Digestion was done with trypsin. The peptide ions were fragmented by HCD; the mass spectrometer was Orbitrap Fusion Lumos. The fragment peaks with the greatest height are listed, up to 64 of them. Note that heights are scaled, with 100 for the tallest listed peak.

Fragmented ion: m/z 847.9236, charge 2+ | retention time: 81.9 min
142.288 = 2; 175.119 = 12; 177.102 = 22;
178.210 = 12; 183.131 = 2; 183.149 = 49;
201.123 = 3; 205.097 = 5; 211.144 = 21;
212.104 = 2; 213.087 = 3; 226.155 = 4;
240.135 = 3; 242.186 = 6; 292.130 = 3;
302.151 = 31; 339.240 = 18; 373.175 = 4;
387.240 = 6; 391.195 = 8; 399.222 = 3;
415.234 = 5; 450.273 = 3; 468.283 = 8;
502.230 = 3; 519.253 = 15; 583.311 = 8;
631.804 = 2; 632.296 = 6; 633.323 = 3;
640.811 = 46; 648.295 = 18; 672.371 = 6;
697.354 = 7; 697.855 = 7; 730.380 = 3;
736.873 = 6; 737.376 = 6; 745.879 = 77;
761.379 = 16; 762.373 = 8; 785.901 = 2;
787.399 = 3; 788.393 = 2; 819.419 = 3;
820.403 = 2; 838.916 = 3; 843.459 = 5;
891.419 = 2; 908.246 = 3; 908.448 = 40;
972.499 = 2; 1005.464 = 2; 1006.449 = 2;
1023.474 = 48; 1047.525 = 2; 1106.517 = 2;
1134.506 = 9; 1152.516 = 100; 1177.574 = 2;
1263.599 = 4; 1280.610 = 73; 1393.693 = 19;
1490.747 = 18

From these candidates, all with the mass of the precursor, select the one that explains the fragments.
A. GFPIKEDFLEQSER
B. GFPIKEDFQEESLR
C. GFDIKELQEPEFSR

A fits best. Matched b and y ions by option: 20 for A, 18 for B and 5 for C.

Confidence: 0.99
Ion assignments: 175.119: y1, 177.102: a2, 183.149: internal-PI-CO, 205.097: b2, 211.144: internal-PI, 242.186: internal-IK, 302.151: b3, 339.240: internal-PIK, 373.175: internal-KED, 387.240: a4, 391.195: y3, 415.234: b4, 468.283: internal-PIKE, 502.230: y4-NH3, 519.253: y4, 583.311: internal-PIKED, 631.804: y10-H2O 2+, 632.296: y10-NH3 2+, 640.811: y10 2+, 648.295: y5, 672.371: b6, 697.354: y11 2+, 697.855: y11 2+ isotope, 730.380: internal-PIKEDF, 736.873: y12-H2O 2+, 737.376: y12-H2O 2+ isotope, 745.879: y12 2+, 761.379: y6, 787.399: b7, 819.419: y13 2+, 838.916: prec-H2O 2+, 891.419: y7-NH3, 908.448: y7, 1005.464: y8-H2O, 1006.449: y8-NH3, 1023.474: y8, 1134.506: y9-H2O, 1152.516: y9, 1280.610: y10, 1393.693: y11, 1490.747: y12